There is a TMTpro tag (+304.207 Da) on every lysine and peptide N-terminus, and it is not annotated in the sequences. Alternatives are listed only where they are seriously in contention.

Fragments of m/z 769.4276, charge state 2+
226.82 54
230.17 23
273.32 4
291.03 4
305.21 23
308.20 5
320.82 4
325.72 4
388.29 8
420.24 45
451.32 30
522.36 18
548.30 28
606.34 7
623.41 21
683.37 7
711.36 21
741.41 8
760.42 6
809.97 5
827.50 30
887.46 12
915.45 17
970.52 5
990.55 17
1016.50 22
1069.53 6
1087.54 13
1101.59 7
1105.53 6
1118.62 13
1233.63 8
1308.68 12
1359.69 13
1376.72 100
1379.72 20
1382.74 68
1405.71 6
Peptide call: DQYGFTAK
P(correct): 99%
Formula: C58[13C]14H110N12[15N]4O20
Mass error: -1.7 ppm
Explained intensity: 48%
Backbone bonds with an ion: 6 of 7
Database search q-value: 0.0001
Source protein: Aspartate carbamoyltransferase (pyrB, Q6MPJ8)
Order taken from the database: G4-F5
Identified fragments: {"y1": 451.32, "y2": 522.36, "y3": 623.41, "y5": 827.50, "y6": 990.55, "y7": 1118.62, "b1": 420.24, "b2": 548.30, "b3": 711.36, "b5": 915.45, "b6": 1016.50, "b7": 1087.54, "y7-NH3": 1101.59, "b7-H2O": 1069.53, "a3": 683.37, "a5": 887.46, "precursor-H2O^2": 760.42, "intact tag": 305.21}

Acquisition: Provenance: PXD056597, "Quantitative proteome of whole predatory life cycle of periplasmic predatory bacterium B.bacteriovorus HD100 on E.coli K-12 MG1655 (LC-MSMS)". Origin (species): Bdellovibrio bacteriovorus HD100. Sample details: strain: HD100 and K-12 MG1655; material: cell pellet; genotype: wild type; medium: Ca/HEPES buffer. Protease for the digest: trypsin. The measurements were made on Orbitrap Fusion Lumos.